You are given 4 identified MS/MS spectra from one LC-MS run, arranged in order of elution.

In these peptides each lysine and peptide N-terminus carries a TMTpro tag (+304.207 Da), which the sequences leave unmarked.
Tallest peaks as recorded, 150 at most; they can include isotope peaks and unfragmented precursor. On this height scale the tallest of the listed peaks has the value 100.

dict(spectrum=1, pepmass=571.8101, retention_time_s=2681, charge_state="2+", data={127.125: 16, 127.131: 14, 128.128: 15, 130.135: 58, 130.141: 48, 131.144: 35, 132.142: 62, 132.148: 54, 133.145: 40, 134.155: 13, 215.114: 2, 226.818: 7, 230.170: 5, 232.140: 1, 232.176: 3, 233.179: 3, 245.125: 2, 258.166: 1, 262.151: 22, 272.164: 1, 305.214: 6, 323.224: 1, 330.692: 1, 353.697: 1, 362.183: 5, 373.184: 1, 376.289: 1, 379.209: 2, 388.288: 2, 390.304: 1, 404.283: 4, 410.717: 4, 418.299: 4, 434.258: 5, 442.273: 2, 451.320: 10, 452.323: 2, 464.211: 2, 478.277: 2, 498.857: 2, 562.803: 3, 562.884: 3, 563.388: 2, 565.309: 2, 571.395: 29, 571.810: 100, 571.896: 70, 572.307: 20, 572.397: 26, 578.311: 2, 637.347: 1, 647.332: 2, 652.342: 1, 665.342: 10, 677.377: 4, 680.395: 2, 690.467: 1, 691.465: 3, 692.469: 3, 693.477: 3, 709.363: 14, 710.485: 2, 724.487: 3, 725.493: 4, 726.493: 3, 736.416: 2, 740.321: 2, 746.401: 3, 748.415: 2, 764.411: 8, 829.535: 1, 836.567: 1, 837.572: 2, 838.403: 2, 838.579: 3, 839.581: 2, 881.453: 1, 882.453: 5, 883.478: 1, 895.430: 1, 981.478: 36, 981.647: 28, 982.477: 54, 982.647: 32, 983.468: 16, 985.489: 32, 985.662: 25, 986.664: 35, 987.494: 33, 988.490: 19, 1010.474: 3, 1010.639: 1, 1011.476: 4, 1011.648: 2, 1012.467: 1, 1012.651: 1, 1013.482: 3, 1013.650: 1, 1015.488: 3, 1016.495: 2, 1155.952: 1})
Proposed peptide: EGSSVFGR
Estimated confidence: 0.90
Other possibilities: none found
Fragment matches: 232.140 (y_2), 379.209 (y_3), 478.277 (y_4), 565.309 (y_5), 652.342 (y_6), 709.363 (y_7), 434.258 (b_1), 578.311 (b_3), 665.342 (b_4), 764.411 (b_5), 215.114 (y_2-NH3), 362.183 (y_3-NH3), 647.332 (b_4-H2O), 746.401 (b_5-H2O), 637.347 (a_4), 736.416 (a_5), 562.803 (parent-H2O^2+), 571.810 (parent^2+), 305.214 (tag ion), 127.125 (tag reporter), 127.131 (tag reporter), 128.128 (tag reporter), 130.135 (tag reporter), 130.141 (tag reporter), 131.144 (tag reporter), 132.142 (tag reporter), 132.148 (tag reporter), 133.145 (tag reporter), 134.155 (tag reporter), 572.307 (parent^2+ iso1)

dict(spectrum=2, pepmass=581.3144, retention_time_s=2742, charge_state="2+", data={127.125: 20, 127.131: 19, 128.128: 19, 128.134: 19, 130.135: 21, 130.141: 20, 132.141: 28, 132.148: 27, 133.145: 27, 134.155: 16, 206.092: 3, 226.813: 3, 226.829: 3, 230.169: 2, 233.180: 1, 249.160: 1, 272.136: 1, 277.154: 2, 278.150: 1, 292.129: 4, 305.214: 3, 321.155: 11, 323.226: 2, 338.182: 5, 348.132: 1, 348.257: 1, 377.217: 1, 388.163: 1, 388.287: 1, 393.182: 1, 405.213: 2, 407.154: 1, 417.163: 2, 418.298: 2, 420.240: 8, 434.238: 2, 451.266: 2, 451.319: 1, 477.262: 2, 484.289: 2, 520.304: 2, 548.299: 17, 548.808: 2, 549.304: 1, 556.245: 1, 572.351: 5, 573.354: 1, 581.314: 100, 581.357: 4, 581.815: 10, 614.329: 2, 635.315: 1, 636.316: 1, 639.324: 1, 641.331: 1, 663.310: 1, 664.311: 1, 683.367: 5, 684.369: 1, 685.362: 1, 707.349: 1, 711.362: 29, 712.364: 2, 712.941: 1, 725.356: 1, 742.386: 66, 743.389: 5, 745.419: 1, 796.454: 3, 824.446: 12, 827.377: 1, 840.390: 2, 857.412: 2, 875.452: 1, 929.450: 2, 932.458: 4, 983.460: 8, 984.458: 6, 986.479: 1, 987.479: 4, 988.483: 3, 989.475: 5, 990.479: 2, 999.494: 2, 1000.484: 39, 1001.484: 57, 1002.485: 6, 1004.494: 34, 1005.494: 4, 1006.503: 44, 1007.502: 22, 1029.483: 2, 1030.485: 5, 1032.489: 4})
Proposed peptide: DGAYIYR
Estimated confidence: 0.99
Other possibilities: none found
Fragment matches: 338.182 (y_2), 451.266 (y_3), 614.329 (y_4), 685.362 (y_5), 742.386 (y_6), 420.240 (b_1), 477.262 (b_2), 548.299 (b_3), 711.362 (b_4), 824.446 (b_5), 321.155 (y_2-NH3), 434.238 (y_3-NH3), 725.356 (y_6-NH3), 520.304 (a_3), 683.367 (a_4), 796.454 (a_5), 581.314 (parent^2+), 292.129 (int(GAY)), 405.213 (int(GAYI)), 305.214 (tag ion), 127.125 (tag reporter), 127.131 (tag reporter), 128.128 (tag reporter), 128.134 (tag reporter), 130.135 (tag reporter), 130.141 (tag reporter), 132.141 (tag reporter), 132.148 (tag reporter), 133.145 (tag reporter), 134.155 (tag reporter), 549.304 (b_3 iso1), 581.815 (parent^2+ iso1), 684.369 (a_4 iso1), 712.364 (b_4 iso1), 743.389 (y_6 iso1)

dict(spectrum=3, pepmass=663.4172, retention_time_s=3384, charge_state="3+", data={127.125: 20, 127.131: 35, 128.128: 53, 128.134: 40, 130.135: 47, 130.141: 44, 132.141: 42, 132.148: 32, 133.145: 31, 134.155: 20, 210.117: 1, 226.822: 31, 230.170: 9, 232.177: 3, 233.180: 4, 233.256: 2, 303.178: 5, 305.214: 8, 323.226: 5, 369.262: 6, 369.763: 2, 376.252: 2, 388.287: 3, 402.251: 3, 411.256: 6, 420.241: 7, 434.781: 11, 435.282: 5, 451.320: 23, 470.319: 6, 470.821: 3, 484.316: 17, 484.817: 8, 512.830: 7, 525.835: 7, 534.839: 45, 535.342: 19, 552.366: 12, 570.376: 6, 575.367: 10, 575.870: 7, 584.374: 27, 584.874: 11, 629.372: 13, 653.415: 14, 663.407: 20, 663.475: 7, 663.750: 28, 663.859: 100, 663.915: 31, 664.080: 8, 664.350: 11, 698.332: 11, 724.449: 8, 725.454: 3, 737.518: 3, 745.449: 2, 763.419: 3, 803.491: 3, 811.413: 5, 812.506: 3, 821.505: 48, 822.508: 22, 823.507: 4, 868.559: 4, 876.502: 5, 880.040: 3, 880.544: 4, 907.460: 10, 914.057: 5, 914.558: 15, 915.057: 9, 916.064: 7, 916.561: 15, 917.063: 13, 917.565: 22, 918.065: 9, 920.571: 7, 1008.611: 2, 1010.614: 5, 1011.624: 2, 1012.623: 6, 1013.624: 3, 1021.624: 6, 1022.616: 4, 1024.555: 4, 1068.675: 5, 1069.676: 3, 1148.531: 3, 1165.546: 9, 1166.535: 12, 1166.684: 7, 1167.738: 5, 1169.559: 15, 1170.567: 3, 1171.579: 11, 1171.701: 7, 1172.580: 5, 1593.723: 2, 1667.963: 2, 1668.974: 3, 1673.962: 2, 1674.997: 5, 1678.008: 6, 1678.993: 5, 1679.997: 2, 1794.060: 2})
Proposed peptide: KMVTVPATTK
Estimated confidence: 0.99
Other possibilities: none found
Fragment matches: 451.320 (y_1), 552.366 (y_2), 653.415 (y_3), 724.449 (y_4), 821.505 (y_5), 411.256 (y_5^2+), 920.571 (y_6), 1021.624 (y_7), 737.518 (b_1), 369.262 (b_1^2+), 868.559 (b_2), 434.781 (b_2^2+), 484.316 (b_3^2+), 1068.675 (b_4), 534.839 (b_4^2+), 1167.738 (b_5), 584.374 (b_5^2+), 803.491 (y_5-H2O), 402.251 (y_5-H2O^2+), 525.835 (b_4-H2O^2+), 575.367 (b_5-H2O^2+), 305.214 (tag ion), 127.125 (tag reporter), 127.131 (tag reporter), 128.128 (tag reporter), 128.134 (tag reporter), 130.135 (tag reporter), 130.141 (tag reporter), 132.141 (tag reporter), 132.148 (tag reporter), 133.145 (tag reporter), 134.155 (tag reporter), 369.763 (b_1^2+ iso1), 435.282 (b_2^2+ iso1), 484.817 (b_3^2+ iso1), 535.342 (b_4^2+ iso1), 575.870 (b_5-H2O^2+ iso1), 584.874 (b_5^2+ iso1), 725.454 (y_4 iso1), 822.508 (y_5 iso1), 823.507 (y_5 iso2), 1069.676 (b_4 iso1)

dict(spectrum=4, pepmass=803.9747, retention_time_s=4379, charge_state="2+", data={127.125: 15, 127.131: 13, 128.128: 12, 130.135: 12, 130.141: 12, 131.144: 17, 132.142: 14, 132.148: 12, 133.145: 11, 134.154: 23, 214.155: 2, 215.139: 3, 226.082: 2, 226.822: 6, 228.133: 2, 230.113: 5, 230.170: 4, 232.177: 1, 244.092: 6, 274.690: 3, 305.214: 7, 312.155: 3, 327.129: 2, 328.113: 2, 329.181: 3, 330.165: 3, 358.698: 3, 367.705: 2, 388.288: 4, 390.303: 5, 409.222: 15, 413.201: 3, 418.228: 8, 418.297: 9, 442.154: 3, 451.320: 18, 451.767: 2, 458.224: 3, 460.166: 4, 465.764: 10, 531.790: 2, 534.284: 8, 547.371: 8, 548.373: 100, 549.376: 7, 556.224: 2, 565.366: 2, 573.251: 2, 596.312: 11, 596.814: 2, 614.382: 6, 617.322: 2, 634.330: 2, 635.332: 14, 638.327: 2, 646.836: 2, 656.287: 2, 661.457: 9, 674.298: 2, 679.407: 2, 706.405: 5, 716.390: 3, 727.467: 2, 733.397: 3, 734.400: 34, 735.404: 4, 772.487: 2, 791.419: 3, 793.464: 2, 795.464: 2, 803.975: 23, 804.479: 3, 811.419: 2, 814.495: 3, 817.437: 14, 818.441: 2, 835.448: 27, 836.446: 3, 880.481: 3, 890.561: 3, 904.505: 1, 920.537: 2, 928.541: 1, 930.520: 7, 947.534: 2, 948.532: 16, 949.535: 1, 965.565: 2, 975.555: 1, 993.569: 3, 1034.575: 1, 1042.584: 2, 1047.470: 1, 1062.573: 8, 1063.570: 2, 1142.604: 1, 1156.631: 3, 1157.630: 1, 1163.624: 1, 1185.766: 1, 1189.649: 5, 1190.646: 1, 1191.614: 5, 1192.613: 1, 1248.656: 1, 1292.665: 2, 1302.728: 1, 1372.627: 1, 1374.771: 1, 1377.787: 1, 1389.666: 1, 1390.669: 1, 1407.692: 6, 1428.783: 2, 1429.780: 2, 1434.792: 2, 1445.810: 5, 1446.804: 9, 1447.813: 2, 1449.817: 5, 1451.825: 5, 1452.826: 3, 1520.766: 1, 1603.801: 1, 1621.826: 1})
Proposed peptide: IFNNSLYK
Estimated confidence: 0.90
Other possibilities: none found
Fragment matches: 451.320 (y_1), 614.382 (y_2), 727.467 (y_3), 814.495 (y_4), 928.541 (y_5), 1042.584 (y_6), 1189.649 (y_7), 418.297 (b_1), 565.366 (b_2), 679.407 (b_3), 880.481 (b_5), 993.569 (b_6), 1156.631 (b_7), 975.555 (b_6-H2O), 390.303 (a_1), 795.464 (parent-NH3^2+), 803.975 (parent^2+), 305.214 (tag ion), 127.125 (tag reporter), 127.131 (tag reporter), 128.128 (tag reporter), 130.135 (tag reporter), 130.141 (tag reporter), 131.144 (tag reporter), 132.142 (tag reporter), 132.148 (tag reporter), 133.145 (tag reporter), 134.154 (tag reporter), 804.479 (parent^2+ iso1), 1157.630 (b_7 iso1), 1190.646 (y_7 iso1)
Apparently also in the isolation window: GGDTVTLNETDLTQIPK (3+, m/z 804.12): 534.284 (b_3), 548.373 (y_2), 635.332 (b_4), 661.457 (y_3), 734.400 (b_5), 835.448 (b_6), 890.561 (y_5), 948.532 (b_7), 1062.573 (b_8), 1191.614 (b_9), 1292.665 (b_10), 1407.692 (b_11), 1520.766 (b_12), 1621.826 (b_13)

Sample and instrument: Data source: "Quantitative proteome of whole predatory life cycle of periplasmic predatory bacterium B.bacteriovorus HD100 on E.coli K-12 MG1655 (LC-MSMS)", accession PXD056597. This sample is of Bdellovibrio bacteriovorus HD100 origin. The sample: strain: HD100 and K-12 MG1655; material: cell pellet; genotype: wild type; medium: Ca/HEPES buffer. Digested with trypsin. MS/MS acquired on Orbitrap Fusion Lumos.